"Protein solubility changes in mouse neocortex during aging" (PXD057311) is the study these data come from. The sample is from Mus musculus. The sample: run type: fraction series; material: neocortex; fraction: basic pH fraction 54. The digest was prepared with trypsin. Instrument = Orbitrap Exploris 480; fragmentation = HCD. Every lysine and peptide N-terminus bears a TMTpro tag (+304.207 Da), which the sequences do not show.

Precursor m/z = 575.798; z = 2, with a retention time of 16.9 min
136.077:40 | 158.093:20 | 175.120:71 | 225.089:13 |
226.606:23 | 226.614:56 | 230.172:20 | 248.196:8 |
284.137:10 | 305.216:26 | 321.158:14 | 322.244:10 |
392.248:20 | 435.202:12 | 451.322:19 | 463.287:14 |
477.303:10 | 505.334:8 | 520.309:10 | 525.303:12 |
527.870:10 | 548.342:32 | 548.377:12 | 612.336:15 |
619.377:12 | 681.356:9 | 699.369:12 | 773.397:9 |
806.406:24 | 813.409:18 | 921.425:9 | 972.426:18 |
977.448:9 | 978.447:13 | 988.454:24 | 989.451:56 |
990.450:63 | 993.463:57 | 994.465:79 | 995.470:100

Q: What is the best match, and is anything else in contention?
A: GYSSNYR
Certainty: 99%

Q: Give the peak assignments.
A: y1 = 175.120, b2 = 525.303, b3 = 612.336, b4 = 699.369, b5 = 813.409, y1-NH3 = 158.093, y2-NH3 = 321.158, y3-NH3 = 435.202, b4-H2O = 681.356, immonium Y = 136.077, cleaved tag = 305.216

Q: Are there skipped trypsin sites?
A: Zero missed sites.

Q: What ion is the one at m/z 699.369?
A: m/z 699.369 represents b4, namely the first 4 residues (GYSS), charge 1+.

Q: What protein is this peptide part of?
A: Zinc finger CCCH domain-containing protein 13 (Zc3h13, E9Q784), residues 69 to 75.

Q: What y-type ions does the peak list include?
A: y1.